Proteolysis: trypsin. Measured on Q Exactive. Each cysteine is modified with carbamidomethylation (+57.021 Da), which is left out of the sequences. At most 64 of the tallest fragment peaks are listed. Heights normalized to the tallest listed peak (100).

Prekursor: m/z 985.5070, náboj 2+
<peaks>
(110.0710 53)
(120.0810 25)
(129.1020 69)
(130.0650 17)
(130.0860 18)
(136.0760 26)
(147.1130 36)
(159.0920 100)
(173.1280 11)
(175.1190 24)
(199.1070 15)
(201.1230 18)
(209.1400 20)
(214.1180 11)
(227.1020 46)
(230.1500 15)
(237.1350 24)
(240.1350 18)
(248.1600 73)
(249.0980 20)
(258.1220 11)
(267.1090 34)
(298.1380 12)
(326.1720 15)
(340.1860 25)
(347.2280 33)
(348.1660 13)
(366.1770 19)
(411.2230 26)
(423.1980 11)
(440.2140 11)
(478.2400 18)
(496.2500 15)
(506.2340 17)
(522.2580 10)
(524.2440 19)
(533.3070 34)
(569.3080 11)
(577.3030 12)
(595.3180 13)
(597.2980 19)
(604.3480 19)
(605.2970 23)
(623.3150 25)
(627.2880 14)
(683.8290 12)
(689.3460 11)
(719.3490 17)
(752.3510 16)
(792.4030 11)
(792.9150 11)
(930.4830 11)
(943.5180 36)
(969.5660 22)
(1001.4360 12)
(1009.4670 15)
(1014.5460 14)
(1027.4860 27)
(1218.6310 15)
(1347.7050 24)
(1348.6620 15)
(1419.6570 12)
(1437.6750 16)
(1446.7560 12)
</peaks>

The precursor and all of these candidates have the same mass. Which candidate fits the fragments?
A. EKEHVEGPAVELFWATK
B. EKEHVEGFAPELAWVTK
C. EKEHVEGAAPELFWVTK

B, that is, EKEHVEGFAPELAWVTK.

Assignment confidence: 0.99
Identified fragments: 110.07 imm(H) | 120.08 imm(F) | 129.10 y1-H2O+ | 130.09 y1-NH3+ | 147.11 y1+ | 159.09 imm(W) | 173.13 int VT-CO | 199.11 int PE-CO | 201.12 int VT | 209.14 int HV-CO | 227.10 int PE | 230.15 a2+ | 237.14 int HV | 240.14 b2-H2O+ | 248.16 y2+ | 249.10 int EH-H2O | 258.12 int AW | 267.11 int EH | 298.14 int APE | 340.19 int PEL | 347.23 y3+ | 348.17 int EHV-H2O | 366.18 int EHV | 411.22 int APEL | 423.20 int HVEG | 496.25 a4+ | 506.23 b4-H2O+ | 524.24 b4+ | 533.31 y4+ | 595.32 a5+ | 597.30 int PELAW | 604.35 y5+ | 605.30 b5-H2O+ | 623.32 b5+ | 627.29 b11++ | 683.83 b12++ | 719.35 b13++ | 752.35 b6+ | 792.40 y14++ | 943.52 y8+ | 1009.47 b9-H2O+ | 1014.55 y9+ | 1027.49 b9+ | 1218.63 y11+ | 1347.71 y12+ | 1348.66 b12-H2O+ | 1437.68 b13+ | 1446.76 y13+